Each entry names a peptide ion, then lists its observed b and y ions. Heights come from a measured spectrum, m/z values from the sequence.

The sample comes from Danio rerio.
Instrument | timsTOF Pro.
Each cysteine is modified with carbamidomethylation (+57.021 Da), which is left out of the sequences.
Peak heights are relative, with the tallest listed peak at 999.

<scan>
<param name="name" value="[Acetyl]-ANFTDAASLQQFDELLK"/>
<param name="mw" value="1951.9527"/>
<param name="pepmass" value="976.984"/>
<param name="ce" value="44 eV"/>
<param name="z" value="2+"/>
<masses>228.098 260.197 373.281 375.166 476.214 502.324 591.241 617.350 662.278 733.315 764.419 820.347 892.477 933.431 1020.536 1133.620 1220.652 1291.689 1477.753</masses>
<heights>556 908 772 999 976 829 636 522 465 102 522 102 238 295 772 136 443 329 114</heights>
<annotation>"b(2)" "y(2)" "y(3)" "b(3)" "b(4)" "y(4)" "b(5)" "y(5)" "b(6)" "b(7)" "y(6)" "b(8)" "y(7)" "b(9)" "y(8)" "y(9)" "y(10)" "y(11)" "y(13)"</annotation>
</scan>

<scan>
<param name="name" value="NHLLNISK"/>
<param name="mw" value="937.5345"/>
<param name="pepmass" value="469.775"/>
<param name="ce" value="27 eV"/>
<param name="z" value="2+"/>
<masses>252.109 347.229 365.193 461.272 478.277 592.320 705.404 792.436 824.499</masses>
<heights>280 491 262 198 187 999 90 37 60</heights>
<annotation>"b(2)" "y(3)" "b(3)" "y(4)" "b(4)" "b(5)" "b(6)" "b(7)" "y(7)"</annotation>
</scan>

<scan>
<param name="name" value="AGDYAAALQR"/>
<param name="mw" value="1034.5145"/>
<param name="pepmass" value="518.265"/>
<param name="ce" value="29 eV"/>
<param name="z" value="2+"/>
<masses>244.093 407.156 416.262 478.193 487.299 549.230 558.336 620.267 629.373 733.352 792.436 907.463 964.485</masses>
<heights>140 56 150 75 442 16 999 28 754 25 136 71 48</heights>
<annotation>"b(3)" "b(4)" "y(3)" "b(5)" "y(4)" "b(6)" "y(5)" "b(7)" "y(6)" "b(8)" "y(7)" "y(8)" "y(9)"</annotation>
</scan>

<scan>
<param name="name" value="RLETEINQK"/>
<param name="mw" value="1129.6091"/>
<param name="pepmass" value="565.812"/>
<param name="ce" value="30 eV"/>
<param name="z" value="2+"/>
<masses>270.192 275.171 389.214 399.235 500.283 502.298 629.325 631.341 732.389 742.409 856.452 984.511</masses>
<heights>243 357 300 492 200 143 999 171 171 985 714 314</heights>
<annotation>"b(2)" "y(2)" "y(3)" "b(3)" "b(4)" "y(4)" "b(5)" "y(5)" "y(6)" "b(6)" "b(7)" "b(8)"</annotation>
</scan>

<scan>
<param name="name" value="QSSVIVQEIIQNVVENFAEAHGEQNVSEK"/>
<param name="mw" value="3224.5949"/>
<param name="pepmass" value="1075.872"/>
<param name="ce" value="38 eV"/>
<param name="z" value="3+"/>
<masses>303.130 363.187 402.198 515.282 549.762 576.299 614.284 614.351 649.802 704.357 742.409 844.879 871.452 890.421 894.413 984.536 1000.969 1027.480 1064.998 1097.620 1098.517 1121.540 1178.082 1197.108 1242.604 1306.633 1356.167 1382.680 1412.709</masses>
<heights>321 455 357 999 473 428 312 464 330 80 205 330 428 464 419 196 214 205 437 294 375 437 294 384 89 419 98 80 294</heights>
<annotation>"b(3)" "y(3)" "b(4)" "b(5)" "y(10)++" "y(5)" "y(11)++" "b(6)" "y(12)++" "y(6)" "b(7)" "y(15)++" "b(8)" "y(8)" "y(16)++" "b(9)" "y(18)++" "y(9)" "y(19)++" "b(10)" "y(10)" "y(20)++" "y(21)++" "b(22)++" "y(22)++" "y(23)++" "y(24)++" "b(25)++" "y(25)++"</annotation>
</scan>

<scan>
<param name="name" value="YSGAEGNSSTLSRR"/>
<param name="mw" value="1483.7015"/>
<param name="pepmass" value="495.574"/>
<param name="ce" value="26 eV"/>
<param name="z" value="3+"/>
<masses>251.103 308.124 331.220 360.212 379.161 403.728 418.252 460.749 489.260 531.336 553.781 589.300 617.810 632.384 661.326 719.416 806.448 920.491 977.512</masses>
<heights>95 32 56 75 63 78 80 68 739 107 177 184 999 53 386 68 121 53 61</heights>
<annotation>"b(2)" "b(3)" "y(2)" "y(6)++" "b(4)" "y(7)++" "y(3)" "y(8)++" "y(9)++" "y(4)" "y(10)++" "y(11)++" "y(12)++" "y(5)" "y(13)++" "y(6)" "y(7)" "y(8)" "y(9)"</annotation>
</scan>

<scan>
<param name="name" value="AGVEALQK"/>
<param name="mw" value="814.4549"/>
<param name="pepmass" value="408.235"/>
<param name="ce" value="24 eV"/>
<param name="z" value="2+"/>
<masses>275.171 357.177 388.255 428.214 459.293 541.298 588.335 669.357 687.404 744.425</masses>
<heights>599 412 719 390 999 236 653 60 198 680</heights>
<annotation>"y(2)" "b(4)" "y(3)" "b(5)" "y(4)" "b(6)" "y(5)" "b(7)" "y(6)" "y(7)"</annotation>
</scan>

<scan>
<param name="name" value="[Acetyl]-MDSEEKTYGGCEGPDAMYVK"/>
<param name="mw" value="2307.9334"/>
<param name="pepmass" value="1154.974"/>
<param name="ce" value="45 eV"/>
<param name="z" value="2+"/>
<masses>246.181 376.117 409.245 505.160 540.285 611.322 634.202 762.297 863.345 880.423 1009.466 1026.408 1083.430 1698.626</masses>
<heights>930 999 551 362 775 637 586 431 155 655 362 482 224 155</heights>
<annotation>"y(2)" "b(3)" "y(3)" "b(4)" "y(4)" "y(5)" "b(5)" "b(6)" "b(7)" "y(8)" "y(9)" "b(8)" "b(9)" "b(15)"</annotation>
</scan>

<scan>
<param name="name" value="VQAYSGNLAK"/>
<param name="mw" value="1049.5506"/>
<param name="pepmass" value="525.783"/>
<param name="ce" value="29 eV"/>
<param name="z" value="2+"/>
<masses>218.150 228.134 299.171 331.234 445.277 462.235 502.298 589.330 606.288 720.331 752.394 823.431 833.415 951.489</masses>
<heights>129 73 393 135 292 281 522 51 67 230 881 999 107 174</heights>
<annotation>"y(2)" "b(2)" "b(3)" "y(3)" "y(4)" "b(4)" "y(5)" "y(6)" "b(6)" "b(7)" "y(7)" "y(8)" "b(8)" "y(9)"</annotation>
</scan>

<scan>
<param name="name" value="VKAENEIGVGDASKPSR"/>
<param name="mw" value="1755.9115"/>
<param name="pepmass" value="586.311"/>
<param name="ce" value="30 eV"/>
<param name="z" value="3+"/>
<masses>323.188 359.204 409.212 421.224 458.746 487.299 542.293 543.799 574.331 645.368 665.341 671.336 729.863 765.381 784.420 817.416 841.441 916.485 973.506</masses>
<heights>652 666 527 943 999 708 472 749 805 333 347 139 458 333 125 958 125 624 833</heights>
<annotation>"y(6)++" "y(3)" "y(8)++" "b(8)++" "y(9)++" "y(4)" "b(5)" "y(11)++" "y(5)" "y(6)" "y(13)++" "b(6)" "y(14)++" "y(15)++" "b(7)" "y(8)" "b(8)" "y(9)" "y(10)"</annotation>
</scan>

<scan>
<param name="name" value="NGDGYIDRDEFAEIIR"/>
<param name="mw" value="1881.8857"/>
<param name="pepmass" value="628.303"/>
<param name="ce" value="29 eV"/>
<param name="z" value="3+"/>
<masses>344.120 401.287 446.201 530.330 601.367 632.320 688.862 748.435 770.394 798.904 856.418 884.929 891.396 992.505 1006.422 1135.465</masses>
<heights>296 983 248 88 536 400 280 471 200 999 288 456 456 368 184 168</heights>
<annotation>"b(4)" "y(3)" "b(8)++" "y(4)" "y(5)" "y(10)++" "y(11)++" "y(6)" "y(12)++" "y(13)++" "y(14)++" "y(15)++" "b(8)" "y(8)" "b(9)" "b(10)"</annotation>
</scan>

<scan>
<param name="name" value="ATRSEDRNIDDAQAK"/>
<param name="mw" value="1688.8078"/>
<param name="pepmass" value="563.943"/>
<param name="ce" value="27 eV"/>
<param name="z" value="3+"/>
<masses>329.193 408.702 417.246 465.723 515.767 532.273 545.268 573.281 579.779 637.292 637.802 647.299 660.295 672.811 681.318 736.840 759.369 772.358</masses>
<heights>380 523 619 535 500 416 119 500 630 785 500 262 464 666 131 725 119 999</heights>
<annotation>"b(3)" "b(7)++" "y(4)" "b(8)++" "y(9)++" "y(5)" "b(5)" "y(10)++" "b(10)++" "b(11)++" "y(11)++" "y(6)" "b(6)" "b(12)++" "y(12)++" "b(13)++" "y(13)++" "b(14)++"</annotation>
</scan>

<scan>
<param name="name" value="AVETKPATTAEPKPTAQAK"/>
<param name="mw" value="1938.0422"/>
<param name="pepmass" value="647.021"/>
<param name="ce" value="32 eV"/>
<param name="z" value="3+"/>
<masses>218.150 300.155 346.208 372.224 401.203 417.246 420.751 450.245 485.272 518.293 520.790 529.298 550.285 571.314 615.346 621.838 626.351 657.357 662.859 697.388 705.883 711.385 743.441 761.909 769.930 798.436 820.454 840.494 861.457 884.976 899.483 934.510 969.536 970.520 1040.573 1099.563 1141.621</masses>
<heights>125 45 161 175 152 58 345 233 161 170 215 345 309 282 412 269 161 130 246 305 999 103 175 251 255 175 179 170 273 479 99 40 125 90 81 157 350</heights>
<annotation>"y(2)" "b(3)" "y(3)" "y(7)++" "b(4)" "y(4)" "y(8)++" "b(9)++" "y(9)++" "y(5)" "y(10)++" "b(5)" "b(11)++" "y(11)++" "y(6)" "y(12)++" "b(6)" "y(13)++" "b(13)++" "b(7)" "y(14)++" "b(14)++" "y(7)" "b(15)++" "y(15)++" "b(8)" "y(16)++" "y(8)" "b(17)++" "y(17)++" "b(9)" "y(18)++" "y(9)" "b(10)" "y(10)" "b(11)" "y(11)"</annotation>
</scan>

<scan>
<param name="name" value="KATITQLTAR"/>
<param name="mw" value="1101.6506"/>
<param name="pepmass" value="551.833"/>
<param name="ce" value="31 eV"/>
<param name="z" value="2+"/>
<masses>460.288 515.319 588.346 689.394 802.478 903.526 974.563</masses>
<heights>207 155 517 999 431 172 758</heights>
<annotation>"y(4)" "b(5)" "y(5)" "y(6)" "y(7)" "y(8)" "y(9)"</annotation>
</scan>